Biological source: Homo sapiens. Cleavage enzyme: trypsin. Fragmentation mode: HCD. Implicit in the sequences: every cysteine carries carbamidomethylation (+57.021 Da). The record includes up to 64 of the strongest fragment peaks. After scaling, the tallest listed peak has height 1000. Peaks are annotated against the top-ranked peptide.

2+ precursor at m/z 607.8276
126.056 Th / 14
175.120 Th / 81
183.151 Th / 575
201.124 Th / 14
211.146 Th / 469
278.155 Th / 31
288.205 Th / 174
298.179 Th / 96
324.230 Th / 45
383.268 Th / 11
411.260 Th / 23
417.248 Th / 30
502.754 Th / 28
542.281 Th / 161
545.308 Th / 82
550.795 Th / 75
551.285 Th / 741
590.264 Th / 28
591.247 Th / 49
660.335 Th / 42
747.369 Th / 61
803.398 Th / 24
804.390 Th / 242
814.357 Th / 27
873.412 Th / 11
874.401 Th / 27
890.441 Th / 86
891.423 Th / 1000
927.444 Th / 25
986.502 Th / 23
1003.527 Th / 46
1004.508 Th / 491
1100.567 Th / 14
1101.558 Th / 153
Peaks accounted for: y1 at 175.120 | y2 at 288.205 | y3 at 417.248 | y4 at 545.308 | y5 at 660.335 | y6 at 747.369 | y7 at 804.390 | y8 at 891.423 | y9 at 1004.508 | y9++ at 502.754 | y10 at 1101.558 | y10++ at 551.285 | b2 at 211.146 | b3 at 324.230 | b4 at 411.260 | b9 at 927.444 | y8-H2O at 873.412 | y8-NH3 at 874.401 | y9-H2O at 986.502 | y10-H2O++ at 542.281 | a2 at 183.151 | a4 at 383.268 | int. LS at 201.124 | int. PLS at 298.179
Candidates, best first: {"IPLSGSN[Deamidated]QEIR": "98%"}
Modifications: deamidation on N7
Formula: C51H87N15O19
Mass error: +8.5 ppm
Matched intensity: 92%
Cleavages seen: 10 of 10
Protein's organism: Homo sapiens
Observed mass: 1213.641 Da
Stretches of unproven order: none